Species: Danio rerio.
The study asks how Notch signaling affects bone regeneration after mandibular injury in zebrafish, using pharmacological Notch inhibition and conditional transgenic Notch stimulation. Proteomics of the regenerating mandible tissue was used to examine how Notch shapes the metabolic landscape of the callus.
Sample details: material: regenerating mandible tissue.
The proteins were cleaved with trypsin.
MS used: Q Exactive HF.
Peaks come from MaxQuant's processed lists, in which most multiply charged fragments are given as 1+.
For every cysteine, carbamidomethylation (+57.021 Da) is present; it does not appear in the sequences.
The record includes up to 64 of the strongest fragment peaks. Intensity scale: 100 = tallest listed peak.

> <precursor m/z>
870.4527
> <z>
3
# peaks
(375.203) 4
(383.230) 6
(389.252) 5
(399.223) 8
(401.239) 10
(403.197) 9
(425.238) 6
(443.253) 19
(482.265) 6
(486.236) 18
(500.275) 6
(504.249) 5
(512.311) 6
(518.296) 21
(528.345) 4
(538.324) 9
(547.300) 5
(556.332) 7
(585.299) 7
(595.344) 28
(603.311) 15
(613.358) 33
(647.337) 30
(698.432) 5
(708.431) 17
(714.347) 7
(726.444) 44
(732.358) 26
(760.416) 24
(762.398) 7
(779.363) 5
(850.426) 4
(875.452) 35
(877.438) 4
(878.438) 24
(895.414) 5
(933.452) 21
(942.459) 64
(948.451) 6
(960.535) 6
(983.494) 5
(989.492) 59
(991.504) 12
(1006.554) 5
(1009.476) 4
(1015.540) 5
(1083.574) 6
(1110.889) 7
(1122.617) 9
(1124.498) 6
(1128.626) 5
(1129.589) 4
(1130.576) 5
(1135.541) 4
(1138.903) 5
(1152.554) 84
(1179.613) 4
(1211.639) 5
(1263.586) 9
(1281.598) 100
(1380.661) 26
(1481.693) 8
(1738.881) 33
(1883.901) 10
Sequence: TILDIGIPTGFTVEYNDLEELTR
P(correct): 0.99
Not ruled out: -
Matched intensity: 76%
Organism: Danio rerio
Measured neutral mass: 2608.336 Da
Termini: one end was not made by the enzyme
Explained peaks: 1281.598 y10+ | 1152.554 y9+ | 942.459 y16++ | 989.492 y8+ | 726.444 b7+ | 875.452 y7+ | 613.358 b6+ | 647.337 y5+ | 595.344 b6-H2O+ | 1380.661 y11+ | 732.358 y12-H2O++ | 760.416 y6+ | 518.296 y4+ | 933.452 y16-H2O++ | 443.253 b4+ | 486.236 y8-H2O++ | 708.431 b7-H2O+ | 603.311 int PTGFTV | 1883.901 y16+ | 538.324 b5-H2O+ | 403.197 int PTGF | 1263.586 y10-H2O+ | 1481.693 y12+ | 399.223 int LDIG | 556.332 b5+ | 500.275 y4-H2O+ | 425.238 b4-H2O+ | 1128.626 b11+ | 504.249 int PTGFT | 389.252 y3+ | 1135.541 y9-NH3+